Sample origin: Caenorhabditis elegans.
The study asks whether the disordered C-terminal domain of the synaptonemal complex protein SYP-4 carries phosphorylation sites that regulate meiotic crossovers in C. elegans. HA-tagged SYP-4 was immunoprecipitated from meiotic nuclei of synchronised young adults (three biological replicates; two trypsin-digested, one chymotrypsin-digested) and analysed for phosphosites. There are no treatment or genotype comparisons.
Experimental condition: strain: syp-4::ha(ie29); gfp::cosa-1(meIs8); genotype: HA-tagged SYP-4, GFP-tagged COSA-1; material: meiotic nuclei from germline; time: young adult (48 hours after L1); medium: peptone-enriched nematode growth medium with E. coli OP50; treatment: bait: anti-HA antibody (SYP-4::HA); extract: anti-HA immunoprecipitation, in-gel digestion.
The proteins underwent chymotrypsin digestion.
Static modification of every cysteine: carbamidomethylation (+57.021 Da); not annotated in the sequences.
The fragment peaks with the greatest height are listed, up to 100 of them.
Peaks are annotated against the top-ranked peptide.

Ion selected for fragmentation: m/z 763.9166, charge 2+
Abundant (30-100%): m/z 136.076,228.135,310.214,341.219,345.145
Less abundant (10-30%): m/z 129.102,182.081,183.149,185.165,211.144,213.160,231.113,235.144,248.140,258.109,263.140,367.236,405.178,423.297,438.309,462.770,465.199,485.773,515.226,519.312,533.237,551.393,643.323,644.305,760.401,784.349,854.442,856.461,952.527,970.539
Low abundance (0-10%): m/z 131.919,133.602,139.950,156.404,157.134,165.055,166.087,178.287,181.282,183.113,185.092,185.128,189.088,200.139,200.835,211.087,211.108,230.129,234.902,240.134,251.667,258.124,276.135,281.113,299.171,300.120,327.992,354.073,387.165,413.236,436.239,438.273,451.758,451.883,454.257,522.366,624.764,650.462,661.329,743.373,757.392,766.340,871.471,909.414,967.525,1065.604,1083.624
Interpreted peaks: {"y1": 182.08, "y2": 345.15, "b2": 276.14, "b3": 405.18, "b4": 533.24, "b5": 661.33, "b7": 871.47, "b7²⁺": 436.24, "b8": 970.54, "b8²⁺": 485.77, "b9": 1083.62, "b2-H2O": 258.12, "b3-H2O": 387.17, "b4-H2O": 515.23, "b5-H2O": 643.32, "b5-NH3": 644.31, "b7-NH3": 854.44, "b8-H2O": 952.53, "b9-H2O": 1065.60, "a2": 248.14, "PIV internal": 310.21, "PIVI internal": 423.30, "KPIV internal": 438.31, "PIVIV internal": 522.37, "immonium Y": 136.08}
First choice: QFEQKPIVIVYY, almost certain
Modifications: none
Formula: C75H111N15O19
Precursor error: +0.4 ppm
Share of listed intensity explained: 44%
Bond coverage: 9 of 11
Protein: Protein disulfide-isomerase (pdi-3, G5ED07)
Protein positions: 246-257
Protein's organism: Caenorhabditis elegans
Neutral mass: 1525.819 Da
Stretches of unproven order: Q1-F2, P6-I7